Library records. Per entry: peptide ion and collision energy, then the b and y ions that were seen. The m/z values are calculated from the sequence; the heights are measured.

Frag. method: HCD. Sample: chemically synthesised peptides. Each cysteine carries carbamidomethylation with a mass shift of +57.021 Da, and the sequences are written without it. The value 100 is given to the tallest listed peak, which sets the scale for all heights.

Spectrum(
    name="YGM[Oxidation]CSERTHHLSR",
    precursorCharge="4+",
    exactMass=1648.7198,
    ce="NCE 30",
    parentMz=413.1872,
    MZ=np.array([649.353,641.807,561.792,518.276,512.294,496.226,477.219,453.754,428.207,375.235,325.180,262.151,256.651,221.092,175.119]),
    I=np.array([3.2,100.0,45.9,12.2,27.5,45.0,15.6,16.0,15.2,40.0,3.3,15.6,48.5,3.4,13.4]),
    ann=["y5","y10^2","y9^2","y8^2","y4","y12^3","y11^3","y7^2","y10^3","y3","y5^2","y2","y4^2","b2","y1"]
)

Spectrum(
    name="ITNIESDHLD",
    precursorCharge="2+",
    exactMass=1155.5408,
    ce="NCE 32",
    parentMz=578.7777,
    MZ=np.array([1043.464,942.416,828.373,715.289,586.247,522.236,384.188,329.182,247.129,215.139,134.045]),
    I=np.array([42.8,67.9,84.1,47.4,19.0,12.2,12.3,25.0,20.5,100.0,58.3]),
    ann=["y9","y8","y7","y6","y5","y9^2","y3","b3","y2","b2","y1"]
)

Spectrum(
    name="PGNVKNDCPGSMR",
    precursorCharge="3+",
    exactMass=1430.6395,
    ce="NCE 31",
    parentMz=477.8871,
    MZ=np.array([1163.530,1064.461,936.366,885.388,822.323,725.358,707.296,667.801,639.290,610.331,582.268,547.266,532.734,496.288,450.213,443.198,393.191,368.193,363.182,354.152,306.159,305.669,274.136,269.124,175.119,155.081]),
    I=np.array([0.6,3.9,14.0,3.3,6.4,5.3,16.5,36.1,9.3,2.2,8.1,100.0,16.0,2.7,27.5,7.3,6.7,15.2,13.0,2.2,2.8,1.9,29.5,15.4,8.0,11.9]),
    ann=["y10","y9","y8","b8","y7","b7","y6","y12^2","y11^2","b6","y10^2","y5","y9^2","b5","y4","b8^2","y3","b4","b7^2","y6^2","y2","b6^2","y5^2","b3","y1","b2"]
)

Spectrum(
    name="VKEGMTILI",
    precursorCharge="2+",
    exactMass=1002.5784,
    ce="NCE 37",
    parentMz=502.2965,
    MZ=np.array([872.491,759.407,646.323,545.275,414.235,357.213,323.665,245.186,228.171,132.102]),
    I=np.array([3.2,44.5,44.5,12.9,2.3,18.8,3.2,76.7,18.2,100.0]),
    ann=["b8","b7","b6","b5","b4","b3","b6^2","y2","b2","y1"]
)

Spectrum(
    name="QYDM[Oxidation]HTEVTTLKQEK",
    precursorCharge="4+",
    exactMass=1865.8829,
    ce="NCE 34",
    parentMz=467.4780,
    MZ=np.array([847.488,746.441,657.357,645.393,588.827,538.303,532.309,525.928,487.585,473.782,438.574,424.248,404.214,373.724,276.155,266.658,147.113]),
    I=np.array([45.6,50.6,37.5,62.0,19.8,7.9,100.0,37.6,7.6,9.8,32.2,28.5,44.8,21.9,11.9,10.4,55.3]),
    ann=["y7","y6","y11^2","y5","y10^2","y9^2","y4","y13^3","y12^3","y8^2","y11^3","y7^2","y3","y6^2","y2","y4^2","y1"]
)

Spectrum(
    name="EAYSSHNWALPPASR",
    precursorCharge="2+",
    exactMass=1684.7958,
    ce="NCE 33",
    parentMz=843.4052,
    MZ=np.array([1322.660,1235.628,1159.517,1148.596,1046.433,1011.537,975.396,897.494,789.316,711.415,640.378,574.802,527.294,430.241,201.087,175.119]),
    I=np.array([3.6,3.4,10.3,8.1,13.0,24.9,3.3,19.2,6.7,21.4,15.5,6.9,100.0,9.3,3.5,11.6]),
    ann=["y12","y11","b10","y10","b9","y9","b8","y8","b7","y7","y6","y10^2","y5","y4","b2","y1"]
)

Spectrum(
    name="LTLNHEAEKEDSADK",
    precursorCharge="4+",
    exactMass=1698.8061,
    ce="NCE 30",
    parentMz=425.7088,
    MZ=np.array([1121.496,792.373,686.802,664.278,629.781,535.236,529.581,496.730,495.899,458.204,420.209,396.690,333.177,262.140,215.139,147.113]),
    I=np.array([8.8,11.3,90.8,34.3,45.3,36.3,100.0,12.2,66.1,20.0,45.9,12.4,13.9,26.7,34.4,53.5]),
    ann=["y10","y7","y12^2","y6","y11^2","y5","y14^3","y9^2","y13^3","y12^3","y4","y7^2","y3","y2","b2","y1"]
)

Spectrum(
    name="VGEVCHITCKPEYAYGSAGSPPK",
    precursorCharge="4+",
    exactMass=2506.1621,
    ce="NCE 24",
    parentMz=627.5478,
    MZ=np.array([976.438,934.463,932.921,904.411,863.426,856.901,822.879,803.372,795.382,787.361,784.365,741.350,726.362,708.328,700.362,662.314,651.294,643.341,609.298,603.276,556.309,549.267,548.922,525.243,485.272,467.735,432.217,428.250,398.195,350.685,341.218,322.174,286.140,278.658,244.166,171.113,147.113]),
    I=np.array([7.6,3.8,13.9,9.1,15.5,10.7,46.8,100.0,7.6,8.3,25.5,11.3,3.7,5.9,42.5,6.6,4.0,17.0,10.4,10.6,26.6,10.9,13.8,4.9,37.2,2.7,7.5,6.0,3.8,8.6,29.2,4.7,7.2,4.8,4.7,4.0,4.0]),
    ann=["b17^2","y10","b16^2","b15^2","y9","y16^2","b14^2","y22^3","b7","b13^2","y21^3","y20^3","y14^2","y19^3","y8","y13^2","b17^3","y7","y17^3","b15^3","y6","y11^2","b14^3","b13^3","y5","y10^2","y9^2","y4","b7^2","y8^2","y3","y7^2","b3","y6^2","y2","y3^2","y1"]
)

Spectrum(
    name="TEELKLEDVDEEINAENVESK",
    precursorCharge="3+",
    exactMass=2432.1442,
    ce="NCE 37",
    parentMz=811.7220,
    MZ=np.array([1430.653,1301.611,1172.568,1132.548,1057.541,1003.505,958.473,890.421,843.446,829.394,776.378,714.403,705.341,651.309,601.319,586.788,576.299,479.740,473.224,462.256,363.187,360.140,234.145,231.098,147.113]),
    I=np.array([7.9,6.4,14.5,4.4,9.1,15.6,27.8,59.3,16.9,6.4,41.2,25.7,32.3,2.1,9.0,6.4,41.0,3.9,28.3,27.6,45.0,80.9,66.4,100.0,19.3]),
    ann=["b12","b11","b10","y10","b9","y9","b8","y8","b7","b14^2","y7","b6","y6","b11^2","b5","b10^2","y5","b8^2","b4","y4","y3","b3","y2","b2","y1"]
)

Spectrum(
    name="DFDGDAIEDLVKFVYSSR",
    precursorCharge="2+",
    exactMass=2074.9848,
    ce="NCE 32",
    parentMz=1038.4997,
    MZ=np.array([1342.700,1213.658,1098.631,985.547,980.986,907.452,886.478,849.938,763.914,758.383,621.215,611.315,512.246,175.119]),
    I=np.array([81.3,53.2,22.2,45.4,20.5,17.1,100.0,51.2,24.0,69.5,53.4,28.8,44.5,13.9]),
    ann=["y11","y10","y9","y8","y17^2","y16^2","y7","y15^2","y13^2","y6","b6","y5","y4","y1"]
)

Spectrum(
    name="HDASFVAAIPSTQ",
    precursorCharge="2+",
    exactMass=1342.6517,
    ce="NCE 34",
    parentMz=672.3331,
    MZ=np.array([1197.590,912.457,799.373,728.336,657.299,558.231,545.293,432.209,411.162,400.190,364.672,335.156,329.153,324.130,253.093,248.124,147.076]),
    I=np.array([0.4,26.8,58.3,26.9,20.4,10.9,6.3,100.0,6.4,2.3,6.2,8.6,2.0,7.2,10.2,47.2,27.8]),
    ann=["b12","b9","b8","b7","b6","b5","y5","y4","b4","b8^2","b7^2","y3","b6^2","b3","b2","y2","y1"]
)